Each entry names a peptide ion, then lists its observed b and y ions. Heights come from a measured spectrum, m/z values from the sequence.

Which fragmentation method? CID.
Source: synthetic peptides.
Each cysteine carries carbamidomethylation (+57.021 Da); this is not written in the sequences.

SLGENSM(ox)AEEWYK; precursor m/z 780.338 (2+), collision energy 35
258.145: 0.04 b3+
310.176: 0.26 y2+
387.187: 0.10 b4+
413.193: 0.01 y6++
496.255: 0.44 y3+
501.230: 0.08 b5+
530.226: 0.01 y8++
587.248: 0.13 y9++
588.262: 0.05 b6+
625.298: 0.57 y4+
651.769: 0.06 y10++
680.280: 1.00 y11++
735.298: 0.13 b7+
736.822: 0.14 y12++
754.341: 0.46 y5+
806.335: 0.03 b8+
825.378: 0.46 y6+
935.378: 0.13 b9+
972.413: 0.32 y7+
1059.445: 0.49 y8+
1064.420: 0.19 b10+
1173.488: 0.64 y9+
1250.499: 0.19 b11+
1302.531: 0.08 y10+
1359.552: 0.35 y11+
1413.563: 0.16 b12+
1472.636: 0.01 y12+

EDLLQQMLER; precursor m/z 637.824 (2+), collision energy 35
245.077: 0.06 b2+
304.162: 0.26 y2+
338.676: 0.01 y5++
358.161: 0.17 b3+
402.705: 0.04 y6++
417.246: 0.36 y3+
459.247: 0.11 y7++
471.245: 0.11 b4+
515.789: 0.13 y8++
548.286: 0.43 y4+
573.303: 0.02 y9++
599.304: 0.13 b5+
676.345: 0.88 y5+
727.362: 0.08 b6+
804.403: 1.00 y6+
858.403: 0.08 b7+
917.487: 0.26 y7+
971.487: 0.10 b8+
1030.571: 0.06 y8+
1100.529: 0.07 b9+
1145.598: 0.01 y9+

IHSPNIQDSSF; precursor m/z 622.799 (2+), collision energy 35
251.150: 0.13 b2+
253.118: 0.42 y2+
275.143: 0.01 b5++
338.182: 0.10 b3+
340.150: 0.12 y3+
395.714: 0.02 b7++
435.235: 0.01 b4+
453.227: 0.16 b8++
455.177: 0.30 y4+
496.743: 0.25 b9++
540.259: 0.63 b10++
549.278: 0.38 b5+
566.257: 0.11 y10++
583.236: 0.98 y5+
662.362: 1.00 b6+
696.320: 0.13 y6+
790.421: 0.97 b7+
810.363: 0.01 y7+
905.448: 0.46 b8+
907.416: 0.12 y8+
992.480: 0.51 b9+
994.448: 0.11 y9+
1079.512: 0.32 b10+
1131.506: 0.01 y10+

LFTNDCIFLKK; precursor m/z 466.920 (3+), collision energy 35
147.113: 0.01 y1+
261.160: 0.09 b2+
268.184: 0.01 y4++
275.208: 0.01 y2+
362.207: 0.01 b3+
388.292: 0.01 y3+
404.741: 0.02 y6++
462.255: 0.01 y7++
476.250: 0.01 b4+
519.276: 0.03 y8++
535.360: 0.03 y4+
569.800: 1.00 y9++
591.277: 0.01 b5+
626.823: 0.01 b10++
643.334: 0.31 y10++
648.444: 0.01 y5+
751.308: 0.01 b6+
808.475: 0.01 y6+
864.392: 0.01 b7+
923.502: 0.01 y7+
1011.460: 0.01 b8+
1037.545: 0.01 y8+

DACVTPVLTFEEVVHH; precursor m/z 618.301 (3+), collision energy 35
187.071: 0.02 b2+
246.140: 0.01 y4++
293.136: 0.01 y2+
347.102: 0.17 b3+
375.182: 0.01 y6++
392.204: 0.01 y3+
446.170: 0.06 b4+
448.717: 0.01 y7++
491.272: 0.01 y4+
499.241: 0.01 y8++
547.218: 0.06 b5+
605.317: 0.04 y10++
620.315: 0.01 y5+
653.843: 0.14 y11++
704.367: 1.00 y12++
743.339: 0.02 b7+
749.358: 0.02 y6+
753.901: 0.69 y13++
833.917: 0.67 y14++
849.414: 0.02 b15++
856.423: 0.01 b8+
869.435: 0.01 y15++
896.426: 0.01 y7+
957.471: 0.01 b9+
997.474: 0.01 y8+
1104.539: 0.01 b10+
1110.558: 0.01 y9+
1209.626: 0.01 y10+
1233.582: 0.01 b11+
1306.679: 0.01 y11+
1407.727: 0.01 y12+
1560.761: 0.01 b14+

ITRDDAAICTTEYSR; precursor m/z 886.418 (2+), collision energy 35
262.151: 0.01 y2+
371.240: 0.06 b3+
372.188: 0.01 b7++
425.214: 0.14 y3+
486.267: 0.17 b4+
515.237: 0.01 y8++
554.257: 0.04 y4+
559.269: 0.01 b10++
586.274: 0.01 y10++
601.294: 0.70 b5+
643.788: 0.01 y11++
655.305: 0.07 y5+
672.331: 0.06 b6+
674.314: 0.01 b12++
743.368: 0.09 b7+
756.352: 0.09 y6+
779.352: 0.04 y13++
799.362: 0.01 b14++
829.876: 0.06 y14++
856.452: 0.22 b8+
916.383: 0.24 y7+
1016.483: 0.05 b9+
1029.467: 0.17 y8+
1100.504: 0.19 y9+
1117.531: 0.04 b10+
1171.541: 1.00 y10+
1218.578: 0.03 b11+
1286.568: 0.25 y11+
1347.621: 0.24 b12+
1401.595: 0.14 y12+
1510.684: 0.04 b13+
1597.716: 0.04 b14+

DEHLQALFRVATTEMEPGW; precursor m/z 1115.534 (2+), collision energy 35
359.171: 0.44 y3+
382.136: 0.02 b3+
488.214: 0.06 y4+
495.220: 0.04 b4+
555.788: 0.01 b9++
605.322: 0.02 b10++
619.254: 0.02 y5+
623.278: 0.06 b5+
640.841: 0.02 b11++
691.365: 0.03 b12++
694.315: 0.09 b6+
712.337: 0.01 y12++
741.889: 0.04 b13++
748.297: 0.12 y6+
804.398: 0.01 y14++
806.410: 0.15 b14++
807.400: 0.11 b7+
849.345: 0.06 y7+
868.427: 0.01 y15++
871.930: 0.16 b15++
936.451: 1.00 b16++
950.392: 0.18 y8+
954.468: 0.14 b8+
984.978: 0.10 b17++
993.499: 0.08 y17++
1013.489: 0.20 b18++
1021.430: 0.08 y9+
1058.020: 0.15 y18++
1110.569: 0.01 b9+
1120.498: 0.01 y10+
1209.637: 0.32 b10+
1276.599: 0.12 y11+
1280.675: 0.66 b11+
1381.722: 0.23 b12+
1423.667: 0.13 y12+
1482.770: 0.43 b13+
1536.752: 0.07 y13+
1607.789: 0.09 y14+
1611.812: 0.18 b14+
1735.847: 0.04 y15+
1742.853: 0.18 b15+
1848.931: 0.02 y16+
1871.896: 0.87 b16+